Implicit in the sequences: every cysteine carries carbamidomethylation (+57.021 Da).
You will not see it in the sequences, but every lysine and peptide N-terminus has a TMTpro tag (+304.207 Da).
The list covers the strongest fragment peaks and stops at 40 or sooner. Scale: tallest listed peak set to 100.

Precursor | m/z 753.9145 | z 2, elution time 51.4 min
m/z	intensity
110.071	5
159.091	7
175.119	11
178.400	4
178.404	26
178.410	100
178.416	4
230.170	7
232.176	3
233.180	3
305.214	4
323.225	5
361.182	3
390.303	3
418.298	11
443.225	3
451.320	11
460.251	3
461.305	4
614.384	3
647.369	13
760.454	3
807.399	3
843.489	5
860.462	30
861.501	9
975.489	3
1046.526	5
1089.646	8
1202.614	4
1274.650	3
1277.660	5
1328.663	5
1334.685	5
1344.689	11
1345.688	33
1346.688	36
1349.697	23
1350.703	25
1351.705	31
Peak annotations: y1 +R 175.119; y3 +GE 361.182; y4 +V 460.251; y7 +LTW 860.462; y8 +D 975.489; y9 +A 1046.526; b2 +GV 461.305; b4 +AD 647.369; b5 +L 760.454; b6 +T 861.501; y4-NH3 443.225; b6-H2O 843.489; imm(W) 159.091; whole tag 305.214
ID: GVADLTWVGER
Confidence in the match: near certain, 99%
Mods: only the fixed ones | Molecular formula: C61[13C]7H108N16[15N]2O20 | Explained intensity: 21% | Bonds covered: 8 of 10 | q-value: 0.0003 | Protein match: Methylosome protein WDR77 (WDR77, Q9BQA1) | Position in protein: 82-92 | Organism: Homo sapiens | Termini: one end was not made by the enzyme

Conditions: The sample is from Homo sapiens. Digested with trypsin. Spectra were acquired by HCD fragmentation; the instrument was Orbitrap Fusion Lumos.